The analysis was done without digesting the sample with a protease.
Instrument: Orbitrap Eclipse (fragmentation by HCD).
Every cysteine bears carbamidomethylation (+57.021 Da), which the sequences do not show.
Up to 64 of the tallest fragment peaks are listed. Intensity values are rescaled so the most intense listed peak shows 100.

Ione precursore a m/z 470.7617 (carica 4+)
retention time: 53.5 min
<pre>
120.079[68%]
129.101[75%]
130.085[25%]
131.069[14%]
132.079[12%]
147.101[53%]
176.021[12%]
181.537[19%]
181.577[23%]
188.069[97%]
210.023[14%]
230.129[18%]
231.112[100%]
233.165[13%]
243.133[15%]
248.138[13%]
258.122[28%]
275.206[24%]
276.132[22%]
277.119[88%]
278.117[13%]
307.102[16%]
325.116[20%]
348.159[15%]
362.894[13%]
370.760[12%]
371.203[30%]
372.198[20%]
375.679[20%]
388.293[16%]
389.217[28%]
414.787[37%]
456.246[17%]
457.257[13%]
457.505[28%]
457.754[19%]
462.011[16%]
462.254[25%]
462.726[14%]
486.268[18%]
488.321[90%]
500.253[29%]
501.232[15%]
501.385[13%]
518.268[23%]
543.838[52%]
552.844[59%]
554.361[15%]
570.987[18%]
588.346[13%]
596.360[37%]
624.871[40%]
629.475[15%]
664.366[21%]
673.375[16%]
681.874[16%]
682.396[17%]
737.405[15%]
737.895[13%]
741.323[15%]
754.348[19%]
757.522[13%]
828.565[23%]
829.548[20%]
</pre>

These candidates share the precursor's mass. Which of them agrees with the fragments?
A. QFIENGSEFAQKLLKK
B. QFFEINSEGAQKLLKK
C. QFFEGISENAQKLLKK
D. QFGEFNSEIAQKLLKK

A

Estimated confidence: very high
Peak identities: 488.321 y8++, 277.119 int EF, 120.079 imm(F), 552.844 y9++, 543.838 y9-H2O++, 624.871 y11++, 596.360 y10++, 414.787 y7++, 371.203 b3-H2O+, 500.253 b4-H2O+, 258.122 b2-H2O+, 389.217 b3+, 130.085 y1-NH3+, 275.206 y2+, 828.565 y7+, 518.268 b4+, 276.132 b2+, 372.198 b3-NH3+, 673.375 y12-NH3++, 388.293 y3+, 243.133 int IE, 737.405 y13-H2O++, 348.159 int EFA, 629.475 y5+, 501.232 b4-NH3+, 501.385 y4+, 757.522 y6+, 737.895 y13-NH3++, 248.138 a2+, 370.760 y6-NH3++